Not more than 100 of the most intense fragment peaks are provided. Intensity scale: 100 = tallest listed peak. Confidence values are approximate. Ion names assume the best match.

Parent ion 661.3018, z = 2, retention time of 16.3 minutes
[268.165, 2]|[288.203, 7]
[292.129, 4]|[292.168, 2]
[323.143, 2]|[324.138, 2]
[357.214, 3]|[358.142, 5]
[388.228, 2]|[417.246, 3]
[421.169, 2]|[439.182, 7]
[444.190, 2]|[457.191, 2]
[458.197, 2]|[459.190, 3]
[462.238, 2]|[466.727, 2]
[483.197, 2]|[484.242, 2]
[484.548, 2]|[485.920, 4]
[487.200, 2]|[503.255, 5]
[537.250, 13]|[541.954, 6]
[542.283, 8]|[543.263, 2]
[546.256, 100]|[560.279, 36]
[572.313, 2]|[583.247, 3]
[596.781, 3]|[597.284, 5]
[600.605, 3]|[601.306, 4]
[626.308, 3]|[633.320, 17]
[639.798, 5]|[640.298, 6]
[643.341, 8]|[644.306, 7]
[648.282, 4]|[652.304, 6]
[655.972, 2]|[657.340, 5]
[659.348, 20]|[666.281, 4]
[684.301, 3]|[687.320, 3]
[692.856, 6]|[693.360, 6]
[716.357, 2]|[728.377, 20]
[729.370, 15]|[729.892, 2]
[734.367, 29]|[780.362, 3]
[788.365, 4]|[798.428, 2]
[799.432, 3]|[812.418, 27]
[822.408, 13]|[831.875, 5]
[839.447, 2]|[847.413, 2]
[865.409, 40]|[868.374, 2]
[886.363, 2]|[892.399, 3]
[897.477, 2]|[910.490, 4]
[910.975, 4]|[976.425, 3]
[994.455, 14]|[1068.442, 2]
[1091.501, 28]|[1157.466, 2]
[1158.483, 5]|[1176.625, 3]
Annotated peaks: y9^2 546.26, y7 865.41, y6 734.37, y9 1091.50, y5 633.32, y8 994.46, y9-H2O^2 537.25, b4-H2O 439.18, y2 288.20, int. PEM 358.14, y3 417.25, int. TPEM 459.19, y10^2 596.78, y6-H2O 716.36, b4 457.19
Peptide matches:
#1 ETPEMTSEELR (0.99)
PTMs: none
Mass error: +1.7 ppm
Protein's organism: Myxococcus xanthus

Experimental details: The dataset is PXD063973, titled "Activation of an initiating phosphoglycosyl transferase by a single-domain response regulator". Organism(s): Myxococcus xanthus DK 1622. The protease used was trypsin. Spectra from Orbitrap Exploris 480, fragmentation method HCD.